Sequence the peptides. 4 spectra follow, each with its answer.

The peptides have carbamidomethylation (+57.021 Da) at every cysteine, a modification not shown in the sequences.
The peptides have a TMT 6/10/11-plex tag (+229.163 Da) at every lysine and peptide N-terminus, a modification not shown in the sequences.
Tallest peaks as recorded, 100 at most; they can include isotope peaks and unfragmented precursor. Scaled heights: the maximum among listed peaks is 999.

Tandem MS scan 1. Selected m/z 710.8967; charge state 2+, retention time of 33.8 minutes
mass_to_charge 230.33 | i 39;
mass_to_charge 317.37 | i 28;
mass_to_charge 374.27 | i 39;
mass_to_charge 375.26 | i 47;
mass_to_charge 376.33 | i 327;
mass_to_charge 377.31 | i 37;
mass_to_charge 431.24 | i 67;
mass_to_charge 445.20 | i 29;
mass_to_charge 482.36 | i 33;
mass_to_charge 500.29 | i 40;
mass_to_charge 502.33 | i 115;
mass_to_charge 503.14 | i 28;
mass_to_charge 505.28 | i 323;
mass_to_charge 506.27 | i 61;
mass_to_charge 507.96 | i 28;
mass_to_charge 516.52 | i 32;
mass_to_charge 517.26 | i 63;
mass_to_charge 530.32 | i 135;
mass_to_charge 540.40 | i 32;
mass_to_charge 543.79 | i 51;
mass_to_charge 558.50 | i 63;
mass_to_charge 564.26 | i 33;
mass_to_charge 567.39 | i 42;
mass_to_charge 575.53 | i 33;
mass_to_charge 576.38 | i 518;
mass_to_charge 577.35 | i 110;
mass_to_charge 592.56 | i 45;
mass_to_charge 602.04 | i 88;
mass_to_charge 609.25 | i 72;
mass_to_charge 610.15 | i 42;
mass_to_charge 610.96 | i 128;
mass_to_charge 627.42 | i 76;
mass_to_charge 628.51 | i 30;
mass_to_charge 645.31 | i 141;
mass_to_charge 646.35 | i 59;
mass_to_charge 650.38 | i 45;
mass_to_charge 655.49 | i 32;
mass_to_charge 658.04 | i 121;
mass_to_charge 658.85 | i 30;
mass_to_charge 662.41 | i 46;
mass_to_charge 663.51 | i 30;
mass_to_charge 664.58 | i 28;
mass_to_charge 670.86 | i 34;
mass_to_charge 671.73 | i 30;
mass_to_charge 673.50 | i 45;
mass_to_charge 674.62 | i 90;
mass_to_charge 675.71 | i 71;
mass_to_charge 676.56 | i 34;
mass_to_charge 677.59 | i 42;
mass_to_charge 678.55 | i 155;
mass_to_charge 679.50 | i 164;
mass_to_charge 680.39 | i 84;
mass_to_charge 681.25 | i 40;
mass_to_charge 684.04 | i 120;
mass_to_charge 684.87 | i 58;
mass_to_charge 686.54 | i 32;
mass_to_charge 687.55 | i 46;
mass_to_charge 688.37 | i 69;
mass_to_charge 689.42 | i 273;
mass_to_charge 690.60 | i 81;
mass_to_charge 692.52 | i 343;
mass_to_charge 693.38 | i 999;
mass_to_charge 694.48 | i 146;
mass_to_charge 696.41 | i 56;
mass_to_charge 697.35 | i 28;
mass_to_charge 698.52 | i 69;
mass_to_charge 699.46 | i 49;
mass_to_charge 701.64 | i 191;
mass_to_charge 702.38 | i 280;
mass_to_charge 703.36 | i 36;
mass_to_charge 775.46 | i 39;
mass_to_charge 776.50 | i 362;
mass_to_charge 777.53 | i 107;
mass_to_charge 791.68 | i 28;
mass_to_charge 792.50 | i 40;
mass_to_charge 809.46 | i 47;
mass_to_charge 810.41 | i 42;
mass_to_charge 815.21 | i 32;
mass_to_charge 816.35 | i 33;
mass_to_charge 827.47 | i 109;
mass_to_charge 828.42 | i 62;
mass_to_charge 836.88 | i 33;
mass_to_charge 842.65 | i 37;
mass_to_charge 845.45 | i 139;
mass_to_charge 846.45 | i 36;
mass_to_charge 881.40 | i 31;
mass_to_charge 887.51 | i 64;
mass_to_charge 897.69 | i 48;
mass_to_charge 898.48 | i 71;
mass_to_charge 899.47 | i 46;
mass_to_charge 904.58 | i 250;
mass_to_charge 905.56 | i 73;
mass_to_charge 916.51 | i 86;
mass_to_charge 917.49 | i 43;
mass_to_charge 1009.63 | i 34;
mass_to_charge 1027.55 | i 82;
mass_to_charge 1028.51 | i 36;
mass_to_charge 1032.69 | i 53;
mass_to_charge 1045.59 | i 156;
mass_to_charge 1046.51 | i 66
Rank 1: HYDSIAEK (98%)
Fragment assignments:
  376.33 y1
  377.31 y1 isotope
  502.33 a2
  505.28 y2
  506.27 y2 isotope
  530.32 b2
  576.38 y3
  577.35 y3 isotope
  627.42 b3-H2O
  628.51 b3-H2O isotope
  645.31 b3
  646.35 b3 isotope
  689.42 y4
  690.60 y4 isotope
  776.50 y5
  777.53 y5 isotope
  827.47 b5-H2O
  828.42 b5-H2O isotope
  845.45 b5
  846.45 b5 isotope
  898.48 b6-H2O
  899.47 b6-H2O isotope
  916.51 b6
  917.49 b6 isotope
  1027.55 b7-H2O
  1028.51 b7-H2O isotope
  1045.59 b7
  1046.51 b7 isotope

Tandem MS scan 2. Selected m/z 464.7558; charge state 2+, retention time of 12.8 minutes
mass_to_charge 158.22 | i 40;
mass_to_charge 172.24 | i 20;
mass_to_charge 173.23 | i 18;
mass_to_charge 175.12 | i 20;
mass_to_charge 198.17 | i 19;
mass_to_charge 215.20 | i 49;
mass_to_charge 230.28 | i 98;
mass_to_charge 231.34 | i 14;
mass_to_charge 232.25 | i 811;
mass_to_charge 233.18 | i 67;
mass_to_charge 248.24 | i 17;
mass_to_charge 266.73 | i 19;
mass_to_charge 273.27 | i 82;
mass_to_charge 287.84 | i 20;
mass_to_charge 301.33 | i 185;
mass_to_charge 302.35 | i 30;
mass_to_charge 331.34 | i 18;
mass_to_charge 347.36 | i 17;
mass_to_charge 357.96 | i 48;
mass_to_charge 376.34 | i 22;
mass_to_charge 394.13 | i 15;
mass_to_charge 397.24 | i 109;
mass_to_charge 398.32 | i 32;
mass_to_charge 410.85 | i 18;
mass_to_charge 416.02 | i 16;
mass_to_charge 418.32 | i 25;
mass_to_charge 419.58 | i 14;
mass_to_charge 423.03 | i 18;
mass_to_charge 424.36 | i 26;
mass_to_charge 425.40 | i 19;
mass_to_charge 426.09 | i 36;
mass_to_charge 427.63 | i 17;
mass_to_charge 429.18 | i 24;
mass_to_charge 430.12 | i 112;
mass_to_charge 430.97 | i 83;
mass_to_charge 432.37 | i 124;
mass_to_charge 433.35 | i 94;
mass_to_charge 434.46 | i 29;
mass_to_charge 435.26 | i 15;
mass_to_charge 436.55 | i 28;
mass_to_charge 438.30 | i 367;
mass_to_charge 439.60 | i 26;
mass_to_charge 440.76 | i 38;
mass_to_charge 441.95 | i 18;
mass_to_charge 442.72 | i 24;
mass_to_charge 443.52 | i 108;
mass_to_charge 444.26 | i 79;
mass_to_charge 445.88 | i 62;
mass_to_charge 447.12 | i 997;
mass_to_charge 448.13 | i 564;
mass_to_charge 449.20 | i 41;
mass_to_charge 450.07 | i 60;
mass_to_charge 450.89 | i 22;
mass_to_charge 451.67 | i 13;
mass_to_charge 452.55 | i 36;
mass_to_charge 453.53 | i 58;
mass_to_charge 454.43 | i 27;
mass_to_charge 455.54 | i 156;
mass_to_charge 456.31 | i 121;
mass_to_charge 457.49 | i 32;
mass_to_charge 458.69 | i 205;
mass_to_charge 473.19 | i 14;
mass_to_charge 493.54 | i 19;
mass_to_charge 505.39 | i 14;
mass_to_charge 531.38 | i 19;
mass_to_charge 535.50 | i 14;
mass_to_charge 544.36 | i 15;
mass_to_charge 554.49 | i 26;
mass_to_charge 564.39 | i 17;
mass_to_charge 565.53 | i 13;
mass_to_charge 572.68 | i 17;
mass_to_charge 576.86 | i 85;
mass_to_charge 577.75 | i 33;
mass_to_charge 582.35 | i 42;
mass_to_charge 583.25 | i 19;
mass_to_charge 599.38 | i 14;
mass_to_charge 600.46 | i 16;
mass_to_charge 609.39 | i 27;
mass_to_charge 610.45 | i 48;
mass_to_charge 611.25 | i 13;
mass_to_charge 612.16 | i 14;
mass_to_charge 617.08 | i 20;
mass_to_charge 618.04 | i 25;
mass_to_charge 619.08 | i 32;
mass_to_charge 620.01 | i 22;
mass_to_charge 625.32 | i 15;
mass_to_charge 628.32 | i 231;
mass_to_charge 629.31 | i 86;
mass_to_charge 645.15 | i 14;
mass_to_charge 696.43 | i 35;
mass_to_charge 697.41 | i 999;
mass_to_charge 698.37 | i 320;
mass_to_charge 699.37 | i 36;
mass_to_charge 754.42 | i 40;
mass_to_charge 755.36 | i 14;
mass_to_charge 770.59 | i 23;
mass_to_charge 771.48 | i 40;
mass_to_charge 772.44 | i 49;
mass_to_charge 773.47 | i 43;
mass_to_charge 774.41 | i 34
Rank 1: APPSDGR (98%)
Fragment assignments:
  158.22 y1-NH3
  175.12 y1
  215.20 y2-NH3
  232.25 y2
  273.27 a1
  301.33 b1
  582.35 b4
  583.25 b4 isotope
  610.45 y6-H2O
  628.32 y6
  629.31 y6 isotope
  697.41 b5
  698.37 b5 isotope
  754.42 b6
  755.36 b6 isotope

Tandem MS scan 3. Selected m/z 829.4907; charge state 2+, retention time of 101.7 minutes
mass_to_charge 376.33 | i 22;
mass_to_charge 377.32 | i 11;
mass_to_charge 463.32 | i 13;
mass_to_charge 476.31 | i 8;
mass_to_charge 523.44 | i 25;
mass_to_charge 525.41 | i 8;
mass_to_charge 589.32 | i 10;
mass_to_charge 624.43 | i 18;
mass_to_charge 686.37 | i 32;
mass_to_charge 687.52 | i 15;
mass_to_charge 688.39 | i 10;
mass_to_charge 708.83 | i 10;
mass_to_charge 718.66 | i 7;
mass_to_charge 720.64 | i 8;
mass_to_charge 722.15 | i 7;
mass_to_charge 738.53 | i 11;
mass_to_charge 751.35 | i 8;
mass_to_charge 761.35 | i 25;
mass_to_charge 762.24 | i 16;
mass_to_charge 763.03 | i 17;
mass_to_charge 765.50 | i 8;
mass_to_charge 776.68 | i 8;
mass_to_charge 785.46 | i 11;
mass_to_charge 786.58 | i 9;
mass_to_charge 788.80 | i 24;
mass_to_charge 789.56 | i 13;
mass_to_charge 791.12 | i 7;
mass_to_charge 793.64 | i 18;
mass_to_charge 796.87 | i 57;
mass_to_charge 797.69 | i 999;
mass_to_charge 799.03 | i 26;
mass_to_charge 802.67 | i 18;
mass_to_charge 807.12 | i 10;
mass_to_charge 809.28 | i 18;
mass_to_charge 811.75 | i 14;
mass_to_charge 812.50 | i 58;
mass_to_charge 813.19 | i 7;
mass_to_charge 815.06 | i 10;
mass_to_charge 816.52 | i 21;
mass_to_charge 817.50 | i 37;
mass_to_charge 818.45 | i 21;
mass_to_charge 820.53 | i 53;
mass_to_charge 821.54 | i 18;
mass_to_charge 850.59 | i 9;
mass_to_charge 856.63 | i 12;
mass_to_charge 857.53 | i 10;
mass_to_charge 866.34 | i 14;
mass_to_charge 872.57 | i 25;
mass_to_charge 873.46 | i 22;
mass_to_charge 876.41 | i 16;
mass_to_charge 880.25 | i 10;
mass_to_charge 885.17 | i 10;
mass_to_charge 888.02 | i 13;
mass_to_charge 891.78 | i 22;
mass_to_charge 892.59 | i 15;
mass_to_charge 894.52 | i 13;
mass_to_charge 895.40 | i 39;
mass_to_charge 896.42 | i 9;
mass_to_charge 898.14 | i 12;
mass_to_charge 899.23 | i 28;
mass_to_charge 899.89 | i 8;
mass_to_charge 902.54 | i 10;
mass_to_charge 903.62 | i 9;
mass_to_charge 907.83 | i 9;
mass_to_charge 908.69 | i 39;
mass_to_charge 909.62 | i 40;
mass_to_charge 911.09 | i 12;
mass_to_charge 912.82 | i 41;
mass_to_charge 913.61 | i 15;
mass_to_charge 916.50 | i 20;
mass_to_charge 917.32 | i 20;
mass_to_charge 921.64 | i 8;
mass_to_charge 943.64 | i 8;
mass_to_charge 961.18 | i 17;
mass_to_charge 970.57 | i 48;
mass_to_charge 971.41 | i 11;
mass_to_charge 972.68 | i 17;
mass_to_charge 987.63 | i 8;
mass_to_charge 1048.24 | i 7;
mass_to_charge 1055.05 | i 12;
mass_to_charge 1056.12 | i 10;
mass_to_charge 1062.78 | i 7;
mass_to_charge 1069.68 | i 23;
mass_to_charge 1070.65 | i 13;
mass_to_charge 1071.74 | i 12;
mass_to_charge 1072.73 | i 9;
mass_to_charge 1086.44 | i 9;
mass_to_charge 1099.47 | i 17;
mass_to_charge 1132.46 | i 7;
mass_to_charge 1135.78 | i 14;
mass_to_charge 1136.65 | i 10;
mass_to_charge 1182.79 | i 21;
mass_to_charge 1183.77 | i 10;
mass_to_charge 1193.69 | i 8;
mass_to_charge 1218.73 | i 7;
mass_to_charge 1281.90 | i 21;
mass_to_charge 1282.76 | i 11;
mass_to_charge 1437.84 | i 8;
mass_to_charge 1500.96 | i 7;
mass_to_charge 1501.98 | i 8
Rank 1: M[Oxidation]VLVNAVYFK (90%)
Fragment assignments:
  376.33 y1
  523.44 y2
  686.37 y3
  687.52 y3 isotope
  820.53 prec-H2O++
  970.57 y6
  971.41 y6 isotope
  1069.68 y7
  1070.65 y7 isotope
  1182.79 y8
  1183.77 y8 isotope
  1281.90 y9

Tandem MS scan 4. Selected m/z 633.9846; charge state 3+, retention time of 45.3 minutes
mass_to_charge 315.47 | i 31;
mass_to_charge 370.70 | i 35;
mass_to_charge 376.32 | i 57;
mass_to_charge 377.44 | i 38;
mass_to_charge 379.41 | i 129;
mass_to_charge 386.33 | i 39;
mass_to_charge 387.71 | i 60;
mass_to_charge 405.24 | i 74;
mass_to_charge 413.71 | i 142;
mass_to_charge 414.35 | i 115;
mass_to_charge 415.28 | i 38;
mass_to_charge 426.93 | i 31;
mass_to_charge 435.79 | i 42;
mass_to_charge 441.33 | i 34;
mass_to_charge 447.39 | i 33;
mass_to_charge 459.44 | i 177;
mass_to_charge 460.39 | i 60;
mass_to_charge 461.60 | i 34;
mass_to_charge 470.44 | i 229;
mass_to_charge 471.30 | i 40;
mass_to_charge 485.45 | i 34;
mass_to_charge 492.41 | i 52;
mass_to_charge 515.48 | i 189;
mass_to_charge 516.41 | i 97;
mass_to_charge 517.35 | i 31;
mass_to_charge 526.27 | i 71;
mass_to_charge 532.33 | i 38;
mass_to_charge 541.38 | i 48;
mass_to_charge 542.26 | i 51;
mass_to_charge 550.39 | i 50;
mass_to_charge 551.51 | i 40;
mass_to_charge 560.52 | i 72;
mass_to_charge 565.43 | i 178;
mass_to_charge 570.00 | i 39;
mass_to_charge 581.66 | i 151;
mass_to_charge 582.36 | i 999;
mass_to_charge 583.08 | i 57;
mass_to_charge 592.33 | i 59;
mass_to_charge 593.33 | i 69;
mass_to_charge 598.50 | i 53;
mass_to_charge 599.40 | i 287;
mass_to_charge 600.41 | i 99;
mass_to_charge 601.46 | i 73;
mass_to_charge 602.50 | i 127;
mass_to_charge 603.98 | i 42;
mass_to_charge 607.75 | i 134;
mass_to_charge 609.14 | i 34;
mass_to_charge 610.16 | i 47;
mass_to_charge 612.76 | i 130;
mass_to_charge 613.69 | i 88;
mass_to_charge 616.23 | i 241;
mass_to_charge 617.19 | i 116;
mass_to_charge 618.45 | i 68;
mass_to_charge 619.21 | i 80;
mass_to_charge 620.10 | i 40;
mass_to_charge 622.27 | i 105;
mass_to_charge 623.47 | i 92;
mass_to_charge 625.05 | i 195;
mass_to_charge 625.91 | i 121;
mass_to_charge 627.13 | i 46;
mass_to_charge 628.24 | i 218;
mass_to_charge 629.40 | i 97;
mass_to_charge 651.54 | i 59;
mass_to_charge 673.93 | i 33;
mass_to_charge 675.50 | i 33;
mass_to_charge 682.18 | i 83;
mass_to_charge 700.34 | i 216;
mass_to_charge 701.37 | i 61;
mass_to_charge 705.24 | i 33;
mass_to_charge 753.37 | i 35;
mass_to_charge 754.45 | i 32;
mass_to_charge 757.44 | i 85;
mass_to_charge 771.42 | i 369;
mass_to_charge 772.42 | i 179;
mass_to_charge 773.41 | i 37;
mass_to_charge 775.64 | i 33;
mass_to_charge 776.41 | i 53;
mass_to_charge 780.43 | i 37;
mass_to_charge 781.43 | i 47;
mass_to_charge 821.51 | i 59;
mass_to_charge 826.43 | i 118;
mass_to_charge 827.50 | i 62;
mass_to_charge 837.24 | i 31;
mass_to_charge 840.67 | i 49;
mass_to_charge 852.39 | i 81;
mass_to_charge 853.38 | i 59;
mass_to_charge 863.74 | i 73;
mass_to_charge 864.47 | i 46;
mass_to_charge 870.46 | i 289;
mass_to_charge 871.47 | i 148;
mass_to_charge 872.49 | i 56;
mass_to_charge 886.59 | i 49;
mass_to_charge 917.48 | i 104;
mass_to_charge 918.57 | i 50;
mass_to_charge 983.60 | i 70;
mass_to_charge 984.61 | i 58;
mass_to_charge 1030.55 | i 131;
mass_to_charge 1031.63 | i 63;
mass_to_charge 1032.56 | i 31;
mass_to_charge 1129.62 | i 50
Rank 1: GPMNQCLVATGTHER (99%)
Fragment assignments:
  379.41 b5++
  435.79 y8++
  441.33 y3
  459.44 b6++
  542.26 y4
  565.43 b8++
  582.36 y5-NH3
  599.40 y5
  600.41 y5 isotope
  628.24 prec-H2O+++
  700.34 y6
  701.37 y6 isotope
  757.44 b5
  771.42 y7
  772.42 y7 isotope
  870.46 y8
  871.47 y8 isotope
  917.48 b6
  918.57 b6 isotope
  983.60 y9
  1030.55 b7
  1031.63 b7 isotope
  1129.62 b8

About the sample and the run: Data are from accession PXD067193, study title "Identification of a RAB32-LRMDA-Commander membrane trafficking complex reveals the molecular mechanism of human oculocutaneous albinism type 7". The sample under study is from Homo sapiens. Experimental condition: material: GFP-trap pulldown from cultured cells; treatment: GFP-trap pull-down; method: TMT 10plex, high-pH fractionated, SPS-MS3, Proteome Discoverer result file. The proteins were cleaved with trypsin. Acquired with CID fragmentation. Low-resolution MS/MS; allow 0.5 m/z on fragment masses.